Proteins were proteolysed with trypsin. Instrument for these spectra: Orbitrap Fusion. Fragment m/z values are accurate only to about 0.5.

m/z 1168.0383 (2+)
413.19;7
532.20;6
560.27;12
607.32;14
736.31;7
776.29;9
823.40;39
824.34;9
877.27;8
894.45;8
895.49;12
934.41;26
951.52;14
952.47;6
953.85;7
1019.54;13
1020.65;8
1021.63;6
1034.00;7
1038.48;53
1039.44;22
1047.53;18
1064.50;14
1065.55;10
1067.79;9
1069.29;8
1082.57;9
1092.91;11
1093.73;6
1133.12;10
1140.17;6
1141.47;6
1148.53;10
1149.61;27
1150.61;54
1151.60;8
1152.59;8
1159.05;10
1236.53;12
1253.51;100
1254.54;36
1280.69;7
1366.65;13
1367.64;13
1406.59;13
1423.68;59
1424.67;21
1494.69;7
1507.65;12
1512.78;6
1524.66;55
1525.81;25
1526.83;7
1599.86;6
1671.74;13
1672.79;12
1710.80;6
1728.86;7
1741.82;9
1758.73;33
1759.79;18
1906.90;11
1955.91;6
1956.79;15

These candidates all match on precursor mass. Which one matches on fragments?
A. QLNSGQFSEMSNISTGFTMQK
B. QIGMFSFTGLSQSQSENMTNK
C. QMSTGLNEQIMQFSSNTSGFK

QIGMFSFTGLSQSQSENMTNK (B). Counting the matched b and y ions gives 2 for A, 17 for B and 1 for C.

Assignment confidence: confident, 99%
What each peak is:
b4-NH3 413.19
b5-NH3 560.27
y5 607.32
y6 736.31
y7 823.40
y7 isotope 824.34
b8-H2O 894.45
b8-NH3 895.49
y8-NH3 934.41
y8 or b9-H2O 951.52
y9 1038.48
y9 isotope 1039.44
y19++ 1047.53
b10-H2O 1064.50
b10 1082.57
y10-H2O 1148.53
precursor-H2O++ 1159.05
y11-NH3 1236.53
y11 1253.51
y11 isotope 1254.54
b12-NH3 1280.69
y12 1366.65
b13-NH3 1367.64
y13-NH3 1406.59
y13 1423.68
y13 isotope 1424.67
b14-H2O 1494.69
y14-NH3 1507.65
b14 1512.78
y14 1524.66
y14 isotope 1525.81
b15 1599.86
y15 1671.74
y15 isotope 1672.79
b16-H2O 1710.80
b16 1728.86
y16-NH3 1741.82
y16 1758.73
y16 isotope 1759.79
b18-H2O 1955.91
b18-NH3 1956.79